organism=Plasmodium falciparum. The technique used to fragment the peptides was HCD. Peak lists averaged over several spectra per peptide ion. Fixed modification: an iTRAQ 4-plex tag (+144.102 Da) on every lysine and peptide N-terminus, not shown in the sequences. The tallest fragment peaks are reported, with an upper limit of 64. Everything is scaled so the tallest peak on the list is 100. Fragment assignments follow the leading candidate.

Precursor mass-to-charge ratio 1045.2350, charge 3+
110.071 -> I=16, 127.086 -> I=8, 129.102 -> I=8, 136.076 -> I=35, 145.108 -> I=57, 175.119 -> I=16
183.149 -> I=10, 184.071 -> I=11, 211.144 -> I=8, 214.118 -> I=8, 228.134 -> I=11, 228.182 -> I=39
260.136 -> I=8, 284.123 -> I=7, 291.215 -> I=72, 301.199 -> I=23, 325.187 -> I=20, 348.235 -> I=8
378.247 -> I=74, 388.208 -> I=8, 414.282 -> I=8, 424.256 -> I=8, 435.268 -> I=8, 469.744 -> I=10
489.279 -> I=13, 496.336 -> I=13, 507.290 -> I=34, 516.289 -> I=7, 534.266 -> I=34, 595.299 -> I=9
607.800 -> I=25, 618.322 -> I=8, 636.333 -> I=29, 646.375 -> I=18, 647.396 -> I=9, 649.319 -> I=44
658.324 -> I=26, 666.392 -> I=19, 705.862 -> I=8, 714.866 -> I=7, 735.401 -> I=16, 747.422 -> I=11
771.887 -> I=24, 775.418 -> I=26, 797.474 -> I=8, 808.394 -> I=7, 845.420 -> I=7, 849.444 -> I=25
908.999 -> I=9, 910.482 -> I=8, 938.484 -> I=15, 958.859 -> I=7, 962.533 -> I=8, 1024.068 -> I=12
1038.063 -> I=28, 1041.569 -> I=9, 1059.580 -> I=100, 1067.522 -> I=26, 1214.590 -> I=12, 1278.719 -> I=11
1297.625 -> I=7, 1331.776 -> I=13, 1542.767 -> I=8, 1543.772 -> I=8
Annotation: 291.215: y1+; 378.247: y2+; 507.290: y3+; 636.333: y4+; 735.401: y5+; 849.444: y6+; 962.533: y7+; 1059.580: y8+; 1331.776: y9+; 666.392: y9++; 958.859: y20+++; 260.136: b1+; 646.375: b3+; 775.418: b4+; 938.484: b5+; 469.744: b5++; 1067.522: b6+; 534.266: b6++; 1214.590: b7+; 607.800: b7++; 658.324: b8++; 714.866: b9++; 1542.767: b10+; 771.887: b10++; 845.420: b11++; 1038.063: b13++; 489.279: y3-H2O+; 618.322: y4-H2O+; 1041.569: y8-H2O+; 1297.625: b8-H2O+; 649.319: b8-H2O++; 705.862: b9-H2O++; 747.422: a4+; 910.482: a5+; 183.149: internal-PI-CO; 211.144: internal-PI; 214.118: internal-NV; 228.134: internal-LN; 325.187: internal-PIN; 424.256: internal-PINV; 516.289: internal-KNE; 647.396: internal-NFLK; 136.076: Imm-Y; 145.108: whole tag; 1543.772: b10+ 13C
Match: DKNEYEFTLNFLKPINVEESK 99%
Modified residues: only the fixed ones
Formula: C132[13C]12H225N31[15N]4O42
Explained intensity: 81%
Residues the ladder does not order: K2-N3